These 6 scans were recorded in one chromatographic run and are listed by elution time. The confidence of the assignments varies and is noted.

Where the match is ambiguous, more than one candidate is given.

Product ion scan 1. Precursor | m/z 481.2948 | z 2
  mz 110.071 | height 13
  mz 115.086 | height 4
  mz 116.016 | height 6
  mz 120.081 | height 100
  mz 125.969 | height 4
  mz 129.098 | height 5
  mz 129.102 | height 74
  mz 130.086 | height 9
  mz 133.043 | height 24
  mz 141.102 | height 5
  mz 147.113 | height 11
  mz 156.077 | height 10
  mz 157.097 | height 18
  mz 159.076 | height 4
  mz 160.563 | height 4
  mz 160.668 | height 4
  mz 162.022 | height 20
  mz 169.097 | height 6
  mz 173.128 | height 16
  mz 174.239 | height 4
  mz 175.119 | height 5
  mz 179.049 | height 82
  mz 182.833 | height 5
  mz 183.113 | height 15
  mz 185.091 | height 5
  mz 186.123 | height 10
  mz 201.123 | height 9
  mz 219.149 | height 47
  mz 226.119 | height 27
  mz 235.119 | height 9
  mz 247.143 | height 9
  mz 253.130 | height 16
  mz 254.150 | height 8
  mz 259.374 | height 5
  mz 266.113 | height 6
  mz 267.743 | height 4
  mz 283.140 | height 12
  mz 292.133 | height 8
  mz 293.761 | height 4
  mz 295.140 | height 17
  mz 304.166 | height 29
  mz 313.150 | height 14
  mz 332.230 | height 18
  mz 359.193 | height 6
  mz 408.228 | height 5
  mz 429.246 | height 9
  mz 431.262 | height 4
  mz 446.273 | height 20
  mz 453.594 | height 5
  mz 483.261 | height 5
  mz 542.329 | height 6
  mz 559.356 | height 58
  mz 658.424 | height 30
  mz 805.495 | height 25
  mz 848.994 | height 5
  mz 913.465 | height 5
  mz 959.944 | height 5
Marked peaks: 147.113 y1 +K, 332.230 y2 +K[Carbamidomethyl], 446.273 y3 +N, 559.356 y4 +L, 658.424 y5 +V, 805.495 y6 +F, 157.097 b2 +GV, 304.166 b3 +F, 130.086 y1-NH3, 429.246 y3-NH3, 542.329 y4-NH3, 129.102 a2, 219.149 int. VF-CO, 247.143 int. VF, 120.081 imm. F
Peptide: GVFVLNK[Carbamidomethyl]K
Conf.: 90%
Chemical formula: C45H76N12O11 | Theoretical neutral mass: 960.5757 Da | Share of listed intensity explained: 52%

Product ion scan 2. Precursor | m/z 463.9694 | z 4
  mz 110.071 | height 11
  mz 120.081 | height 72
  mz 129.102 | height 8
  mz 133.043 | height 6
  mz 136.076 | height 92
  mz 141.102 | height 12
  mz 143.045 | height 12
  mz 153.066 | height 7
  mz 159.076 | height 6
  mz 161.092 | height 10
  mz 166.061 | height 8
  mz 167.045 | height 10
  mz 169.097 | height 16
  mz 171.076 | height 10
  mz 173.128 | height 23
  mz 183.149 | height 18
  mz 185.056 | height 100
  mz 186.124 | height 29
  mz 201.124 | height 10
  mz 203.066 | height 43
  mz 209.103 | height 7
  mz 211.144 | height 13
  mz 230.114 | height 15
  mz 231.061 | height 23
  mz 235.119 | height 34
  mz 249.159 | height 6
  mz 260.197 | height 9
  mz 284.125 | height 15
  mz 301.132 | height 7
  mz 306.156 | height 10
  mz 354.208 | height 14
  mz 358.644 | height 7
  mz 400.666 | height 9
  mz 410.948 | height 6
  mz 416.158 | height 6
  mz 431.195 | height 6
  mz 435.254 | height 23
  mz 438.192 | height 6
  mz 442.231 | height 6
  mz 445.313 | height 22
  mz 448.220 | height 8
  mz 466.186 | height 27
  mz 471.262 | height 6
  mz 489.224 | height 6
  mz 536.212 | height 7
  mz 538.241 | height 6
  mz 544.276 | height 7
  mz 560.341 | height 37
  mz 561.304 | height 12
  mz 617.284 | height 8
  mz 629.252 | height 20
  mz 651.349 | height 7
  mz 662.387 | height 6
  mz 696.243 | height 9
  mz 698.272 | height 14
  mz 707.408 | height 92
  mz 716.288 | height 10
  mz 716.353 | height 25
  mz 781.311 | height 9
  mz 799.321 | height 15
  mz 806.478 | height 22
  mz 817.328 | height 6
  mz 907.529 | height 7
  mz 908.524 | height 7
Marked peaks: 260.197 y2 +LK, 445.313 y3 +K[Carbamidomethyl], 560.341 y4 +D, 707.408 y5 +F, 354.208 y5++, 806.478 y6 +V, 907.529 y7 +T, 231.061 b2 +DD, 536.212 b5 +PHA, 696.243 b6 +C[Carbamidomethyl], 129.102 y1-H2O, 203.066 a2, 173.128 int. TV-CO, 201.124 int. TV, 209.103 int. HA, 235.119 int. PH, 306.156 int. PHA, 448.220 int. FDK[Carbamidomethyl], 466.186 int. PHAC[Carbamidomethyl], 561.304 int. FDK[Carbamidomethyl]L, 629.252 int. PHAC[Carbamidomethyl]Y, 716.288 int. PHAC[Carbamidomethyl]YS, 110.071 imm. H, 120.081 imm. F, 133.043 imm. C(cam), 136.076 imm. Y, 908.524 y7 isotope
Peptide: DDPHAC[Carbamidomethyl]YSTVFDK[Carbamidomethyl]LK
Conf.: 70%

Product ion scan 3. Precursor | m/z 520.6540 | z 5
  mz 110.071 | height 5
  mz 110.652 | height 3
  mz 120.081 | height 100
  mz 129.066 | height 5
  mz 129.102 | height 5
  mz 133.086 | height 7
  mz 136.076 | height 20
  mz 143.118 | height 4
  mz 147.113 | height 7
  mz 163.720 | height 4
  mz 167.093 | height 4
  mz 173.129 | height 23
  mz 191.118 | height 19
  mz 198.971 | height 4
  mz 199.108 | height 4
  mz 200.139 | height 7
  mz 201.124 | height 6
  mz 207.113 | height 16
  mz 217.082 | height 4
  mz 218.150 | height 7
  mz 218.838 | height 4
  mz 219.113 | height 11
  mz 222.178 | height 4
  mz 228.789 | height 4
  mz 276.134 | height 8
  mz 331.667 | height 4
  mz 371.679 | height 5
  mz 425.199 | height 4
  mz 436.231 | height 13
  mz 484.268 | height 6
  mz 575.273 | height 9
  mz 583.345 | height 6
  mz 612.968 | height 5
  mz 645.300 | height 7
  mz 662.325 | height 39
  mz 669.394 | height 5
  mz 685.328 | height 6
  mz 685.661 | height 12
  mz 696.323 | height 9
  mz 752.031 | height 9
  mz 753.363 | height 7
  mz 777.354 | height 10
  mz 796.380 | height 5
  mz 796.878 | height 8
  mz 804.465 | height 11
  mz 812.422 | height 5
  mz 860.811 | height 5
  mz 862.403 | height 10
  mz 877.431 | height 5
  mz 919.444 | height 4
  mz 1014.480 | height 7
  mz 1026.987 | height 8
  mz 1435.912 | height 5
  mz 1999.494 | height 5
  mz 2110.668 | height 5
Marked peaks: 436.231 y3 +NFR, 662.325 y5 +PE, 331.667 y5++, 777.354 y6 +D, 612.968 y14+++, 1026.987 y16++ +SE, 129.066 b2 +GA, 276.134 b3 +F, 575.273 b15+++, 645.300 y5-NH3, 173.129 int. SL-CO, 191.118 int. AF-CO, 201.124 int. SL, 217.082 int. SE, 219.113 int. AF, 110.071 imm. H, 120.081 imm. F
Peptide: GAFASLSELHC[Carbamidomethyl]DKLH[Carbamidomethyl]VDPENFR
Conf.: 15%
Lower-ranked matches: GAFASLSELH[Carbamidomethyl]C[Carbamidomethyl]DKLHVDPENFR (10%); GAFASLSELHC[Carbamidomethyl]D[Carbamidomethyl]KLHVDPENFR (5%); GAFASLSELHC[Carbamidomethyl]DK[Carbamidomethyl]LHVDPENFR (5%)

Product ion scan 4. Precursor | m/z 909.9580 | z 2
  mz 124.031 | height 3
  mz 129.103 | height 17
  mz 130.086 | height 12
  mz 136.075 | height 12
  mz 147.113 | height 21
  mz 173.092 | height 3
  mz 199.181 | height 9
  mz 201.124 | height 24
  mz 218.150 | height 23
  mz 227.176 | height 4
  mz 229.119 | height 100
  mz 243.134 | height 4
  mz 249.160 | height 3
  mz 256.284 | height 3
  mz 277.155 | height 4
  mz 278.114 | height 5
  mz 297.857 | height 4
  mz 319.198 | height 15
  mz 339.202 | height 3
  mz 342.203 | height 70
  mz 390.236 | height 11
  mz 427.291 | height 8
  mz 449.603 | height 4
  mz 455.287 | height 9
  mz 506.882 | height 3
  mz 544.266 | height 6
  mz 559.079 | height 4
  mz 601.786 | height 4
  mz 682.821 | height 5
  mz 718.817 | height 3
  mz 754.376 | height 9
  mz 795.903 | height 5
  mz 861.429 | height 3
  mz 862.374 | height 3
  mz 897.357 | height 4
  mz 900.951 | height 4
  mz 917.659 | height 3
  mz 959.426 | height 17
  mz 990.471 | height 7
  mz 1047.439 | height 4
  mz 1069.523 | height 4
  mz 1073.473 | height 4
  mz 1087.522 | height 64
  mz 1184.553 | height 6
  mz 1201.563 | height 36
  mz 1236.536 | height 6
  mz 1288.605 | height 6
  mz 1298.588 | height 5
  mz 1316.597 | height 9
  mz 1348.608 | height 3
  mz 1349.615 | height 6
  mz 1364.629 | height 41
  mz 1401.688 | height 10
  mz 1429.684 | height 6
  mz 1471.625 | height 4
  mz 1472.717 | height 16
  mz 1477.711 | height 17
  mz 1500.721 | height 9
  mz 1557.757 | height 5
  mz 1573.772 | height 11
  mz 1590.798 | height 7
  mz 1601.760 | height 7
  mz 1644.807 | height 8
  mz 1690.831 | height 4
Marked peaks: none
Peptide: unassigned

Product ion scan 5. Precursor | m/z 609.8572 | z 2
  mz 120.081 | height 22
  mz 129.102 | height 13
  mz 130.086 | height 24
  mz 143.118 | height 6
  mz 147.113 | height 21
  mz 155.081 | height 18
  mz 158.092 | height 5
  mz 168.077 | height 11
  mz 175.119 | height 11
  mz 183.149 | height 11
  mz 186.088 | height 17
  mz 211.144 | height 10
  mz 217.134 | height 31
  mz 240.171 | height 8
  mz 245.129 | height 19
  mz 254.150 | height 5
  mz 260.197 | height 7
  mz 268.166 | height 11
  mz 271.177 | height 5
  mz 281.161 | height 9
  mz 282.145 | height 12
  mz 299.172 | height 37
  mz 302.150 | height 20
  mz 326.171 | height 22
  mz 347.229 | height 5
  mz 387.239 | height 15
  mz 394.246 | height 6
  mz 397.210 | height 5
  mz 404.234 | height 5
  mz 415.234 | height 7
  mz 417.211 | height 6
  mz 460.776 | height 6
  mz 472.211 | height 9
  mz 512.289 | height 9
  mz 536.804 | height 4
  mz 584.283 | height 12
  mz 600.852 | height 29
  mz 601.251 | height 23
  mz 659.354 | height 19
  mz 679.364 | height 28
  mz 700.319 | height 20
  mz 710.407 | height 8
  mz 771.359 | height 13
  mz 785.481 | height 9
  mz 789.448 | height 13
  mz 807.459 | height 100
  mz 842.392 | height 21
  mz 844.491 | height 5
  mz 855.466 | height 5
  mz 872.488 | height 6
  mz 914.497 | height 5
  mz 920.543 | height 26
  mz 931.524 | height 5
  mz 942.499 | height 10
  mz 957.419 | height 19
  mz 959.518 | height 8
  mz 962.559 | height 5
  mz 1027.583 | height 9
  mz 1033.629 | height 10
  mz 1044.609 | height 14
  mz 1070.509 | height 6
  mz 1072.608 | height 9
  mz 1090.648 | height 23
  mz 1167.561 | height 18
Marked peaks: 147.113 y1 +K, 260.197 y2 +L, 347.229 y3 +S, 710.407 y6 +VLE[Cation:Na], 807.459 y7 +P, 404.234 y7++, 920.543 y8 +L, 460.776 y8++, 1033.629 y9 +L, 1090.648 y10 +G, 186.088 b2 +QG, 299.172 b3 +L, 872.488 b8, 959.518 b9 +S, 1072.608 b10 +L, 129.102 y1-H2O, 130.086 y1-NH3, 789.448 y7-H2O, 168.077 b2-H2O, 281.161 b3-H2O, 282.145 b3-NH3, 394.246 b4-H2O, 855.466 b8-NH3, 942.499 b9-NH3, 158.092 a2, 271.177 a3, 844.491 a8, 931.524 a9, 1044.609 a10, 600.852 p-H2O++, 183.149 int. LP-CO, 211.144 int. LP
Peptide: QGLLPVLESLK + a sodium ion in place of a proton (+21.982 Da) (site open)
Conf.: 90%

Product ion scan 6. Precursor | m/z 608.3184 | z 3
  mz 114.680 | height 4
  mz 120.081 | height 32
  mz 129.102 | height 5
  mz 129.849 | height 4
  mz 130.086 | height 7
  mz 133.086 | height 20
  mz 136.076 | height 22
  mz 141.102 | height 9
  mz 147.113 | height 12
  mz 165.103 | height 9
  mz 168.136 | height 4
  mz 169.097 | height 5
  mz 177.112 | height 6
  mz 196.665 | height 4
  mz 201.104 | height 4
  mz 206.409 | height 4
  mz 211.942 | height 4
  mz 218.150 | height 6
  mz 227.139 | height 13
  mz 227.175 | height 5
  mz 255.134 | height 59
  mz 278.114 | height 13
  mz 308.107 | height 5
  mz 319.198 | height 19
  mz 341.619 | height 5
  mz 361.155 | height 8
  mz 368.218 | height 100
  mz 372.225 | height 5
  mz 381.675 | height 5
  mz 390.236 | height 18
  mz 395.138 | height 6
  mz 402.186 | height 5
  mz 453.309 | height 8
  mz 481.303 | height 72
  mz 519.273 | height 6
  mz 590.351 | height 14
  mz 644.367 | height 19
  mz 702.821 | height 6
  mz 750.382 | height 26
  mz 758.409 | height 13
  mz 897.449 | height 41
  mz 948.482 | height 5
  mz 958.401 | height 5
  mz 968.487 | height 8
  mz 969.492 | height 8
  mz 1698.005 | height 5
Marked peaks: 147.113 y1 +K, 218.150 y2 +A, 319.198 y3 +T, 390.236 y4 +A, 590.351 y6 +SL, 750.382 y7 +C[Carbamidomethyl], 897.449 y8 +F, 968.487 y9 +A, 255.134 b2 +[Delta:H(2)C(2)]-VE, 368.218 b3 +L, 481.303 b4 +L, 644.367 b5 +Y, 758.409 b6 +N, 129.102 y1-H2O, 130.086 y1-NH3, 372.225 y4-H2O, 227.139 a2, 453.309 a4, 141.102 int. PA-CO, 169.097 int. PA, 227.175 int. LL, 278.114 int. YN, 308.107 int. FC[Carbamidomethyl], 361.155 int. C[Carbamidomethyl]SL, 395.138 int. FC[Carbamidomethyl]S, 120.081 imm. F, 136.076 imm. Y, 969.492 y9 isotope
Peptide: [Delta:H(2)C(2)]-VELLYNPAFC[Carbamidomethyl]SLATAK
Conf.: 90%
Theoretical neutral mass: 1821.9335 Da | Share of listed intensity explained: 84%

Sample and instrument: The sample under study is from Homo sapiens. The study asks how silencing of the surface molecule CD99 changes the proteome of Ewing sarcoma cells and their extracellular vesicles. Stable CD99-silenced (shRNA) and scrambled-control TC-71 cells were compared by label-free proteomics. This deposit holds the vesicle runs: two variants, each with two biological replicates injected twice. The sample: strain: TC-71; material: extracellular vesicles from cell culture medium; health: Ewing sarcoma; medium: IMDM with 10% vesicle-depleted fetal bovine serum; time: 24 h conditioning; extract: RIPA lysate, tryptic digest. The sample was digested using trypsin. Run on Q Exactive.